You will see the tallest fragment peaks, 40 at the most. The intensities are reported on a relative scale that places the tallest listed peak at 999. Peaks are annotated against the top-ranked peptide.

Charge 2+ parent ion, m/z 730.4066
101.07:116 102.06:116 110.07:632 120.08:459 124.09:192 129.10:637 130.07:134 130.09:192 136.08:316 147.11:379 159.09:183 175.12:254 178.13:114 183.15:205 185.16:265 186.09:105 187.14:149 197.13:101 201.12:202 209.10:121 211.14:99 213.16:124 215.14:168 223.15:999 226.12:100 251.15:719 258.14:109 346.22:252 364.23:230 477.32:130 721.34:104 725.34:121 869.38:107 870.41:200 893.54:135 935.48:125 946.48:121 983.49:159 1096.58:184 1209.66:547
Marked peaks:
110.07 imm H
120.08 imm F
129.10 y1-H2O+
130.09 y1-NH3+
147.11 y1+
201.12 int(IS)
223.15 a2+
251.15 b2+
346.22 b3-H2O+
364.23 b3+
477.32 b4+
870.41 y7+
983.49 y8+
1096.58 y9+
1209.66 y10+
Putative IDs: {"HIIIISNNNFFK": 0.90}
Molecular formula: C69H106N18O17
Calculated mass: 1458.7983 Da
Precursor error: +0.2 ppm
Explained intensity: 62%

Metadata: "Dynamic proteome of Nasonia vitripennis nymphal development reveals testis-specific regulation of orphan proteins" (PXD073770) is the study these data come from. Species sampled: Nasonia vitripennis. The digesting enzyme was trypsin. Spectra from Q Exactive HF.